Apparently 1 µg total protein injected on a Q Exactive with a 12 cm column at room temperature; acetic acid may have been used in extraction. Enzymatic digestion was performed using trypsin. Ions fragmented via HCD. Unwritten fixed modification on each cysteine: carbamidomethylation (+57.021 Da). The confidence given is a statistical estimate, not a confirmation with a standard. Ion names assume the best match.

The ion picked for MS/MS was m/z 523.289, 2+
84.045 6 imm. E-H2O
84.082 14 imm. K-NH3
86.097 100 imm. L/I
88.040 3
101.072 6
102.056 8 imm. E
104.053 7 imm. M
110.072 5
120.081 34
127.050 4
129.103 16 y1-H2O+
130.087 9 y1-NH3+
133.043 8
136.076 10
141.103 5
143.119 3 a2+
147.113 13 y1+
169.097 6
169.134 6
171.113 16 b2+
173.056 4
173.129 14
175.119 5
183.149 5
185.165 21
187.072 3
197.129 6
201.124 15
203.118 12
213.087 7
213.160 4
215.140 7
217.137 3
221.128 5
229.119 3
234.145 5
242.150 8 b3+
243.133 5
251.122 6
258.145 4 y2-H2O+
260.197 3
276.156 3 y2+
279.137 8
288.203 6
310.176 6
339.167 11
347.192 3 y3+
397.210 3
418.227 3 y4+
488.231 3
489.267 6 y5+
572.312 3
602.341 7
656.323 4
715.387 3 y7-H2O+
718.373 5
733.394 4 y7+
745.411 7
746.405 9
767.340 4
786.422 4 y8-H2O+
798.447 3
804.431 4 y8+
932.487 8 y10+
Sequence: IGAAMLAAAEK [0.99]
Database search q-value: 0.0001
Measured neutral mass: 1044.563 Da